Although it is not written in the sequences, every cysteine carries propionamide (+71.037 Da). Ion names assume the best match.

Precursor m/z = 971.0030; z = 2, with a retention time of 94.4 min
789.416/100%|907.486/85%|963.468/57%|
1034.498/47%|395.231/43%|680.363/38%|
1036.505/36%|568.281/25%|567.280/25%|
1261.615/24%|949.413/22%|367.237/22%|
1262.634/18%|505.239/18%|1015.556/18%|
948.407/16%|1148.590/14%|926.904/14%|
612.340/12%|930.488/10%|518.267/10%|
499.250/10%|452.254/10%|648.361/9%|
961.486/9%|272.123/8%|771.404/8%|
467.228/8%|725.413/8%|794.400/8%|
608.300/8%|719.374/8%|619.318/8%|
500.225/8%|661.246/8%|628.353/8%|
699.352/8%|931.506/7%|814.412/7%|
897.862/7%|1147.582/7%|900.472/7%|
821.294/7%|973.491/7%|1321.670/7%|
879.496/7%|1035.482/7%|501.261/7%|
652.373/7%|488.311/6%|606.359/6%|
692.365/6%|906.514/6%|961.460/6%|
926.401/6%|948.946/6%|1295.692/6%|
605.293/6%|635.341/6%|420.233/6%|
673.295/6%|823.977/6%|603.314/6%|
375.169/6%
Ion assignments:
488.31,y(4)
635.34,y(5) +M(ox)
692.37,y(6) +G
789.42,y(7) +P
963.47,y(8) +C
1034.50,y(9) +A
1147.58,y(10) +I
1261.62,y(11) +N
395.23,b(4)
452.25,b(5) +G
567.28,b(6) +D
680.36,b(7) +I
794.40,b(8) +N
907.49,b(9) +I
771.40,y(7)-H2O
814.41,y(15)-H2O++
961.49,b(10)-NH3
879.50,a(9)
272.12,int(VGD)
Candidate: (pyro)-QAIVGDINIACPGM(ox)LDLK
Est. probability: 0.99
Modified residues: cyclisation to pyroglutamate on the N-terminus and oxidation on M14
Molecular formula: C84H141N21O27S2
Mass error: +8.6 ppm
Intensity explained: 52%
Bond coverage: 11 of 17
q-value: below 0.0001
From protein: Acyl-CoA-binding domain-containing protein 7 (ACBD7, Q8N6N7)
Organism: Homo sapiens
Neutral mass: 1939.991 Da

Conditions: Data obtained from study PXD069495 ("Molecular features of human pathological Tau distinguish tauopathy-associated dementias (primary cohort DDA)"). Species sampled: Homo sapiens. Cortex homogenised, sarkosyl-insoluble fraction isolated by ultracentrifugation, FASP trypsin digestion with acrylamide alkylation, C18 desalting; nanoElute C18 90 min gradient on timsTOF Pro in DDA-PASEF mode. Sample details: material: cerebral cortex; clinical group: chronic traumatic encephalopathy; extract: sarkosyl-insoluble fraction. Protease for the digest: trypsin. The instrument in this experiment was timsTOF Pro.